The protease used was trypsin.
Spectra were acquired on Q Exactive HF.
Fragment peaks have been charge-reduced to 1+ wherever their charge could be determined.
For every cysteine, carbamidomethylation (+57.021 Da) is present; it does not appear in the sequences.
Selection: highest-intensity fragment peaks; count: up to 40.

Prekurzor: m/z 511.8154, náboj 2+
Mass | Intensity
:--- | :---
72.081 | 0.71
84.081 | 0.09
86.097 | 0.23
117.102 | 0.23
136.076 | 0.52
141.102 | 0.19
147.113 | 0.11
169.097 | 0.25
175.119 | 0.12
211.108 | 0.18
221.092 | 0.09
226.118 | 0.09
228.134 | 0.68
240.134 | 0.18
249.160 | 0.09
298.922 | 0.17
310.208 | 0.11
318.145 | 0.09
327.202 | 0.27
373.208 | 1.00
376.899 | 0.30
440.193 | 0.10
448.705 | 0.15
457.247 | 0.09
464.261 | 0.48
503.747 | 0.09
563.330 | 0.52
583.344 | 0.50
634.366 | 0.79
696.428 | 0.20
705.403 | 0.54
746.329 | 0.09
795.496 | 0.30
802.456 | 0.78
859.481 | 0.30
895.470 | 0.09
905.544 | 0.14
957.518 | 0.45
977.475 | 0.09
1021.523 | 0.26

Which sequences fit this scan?
1. VQVIPIPEK [high, 99%]

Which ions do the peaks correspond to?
{"72.081": "imm(V)", "84.081": "imm(K-NH3)", "86.097": "imm(L/I)", "147.113": "y1", "211.108": "b2-NH3", "228.134": "b2", "327.202": "b3", "373.208": "y3", "583.344": "y5", "696.428": "y6", "795.496": "y7", "905.544": "y8-H2O"}

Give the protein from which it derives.
Uncharacterized protein (NVIE_008720, A0A060HEJ8), residues 149 to 157.

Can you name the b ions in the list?
b2 and b3.

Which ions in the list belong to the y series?
y1, y3, y5, y6 and y7.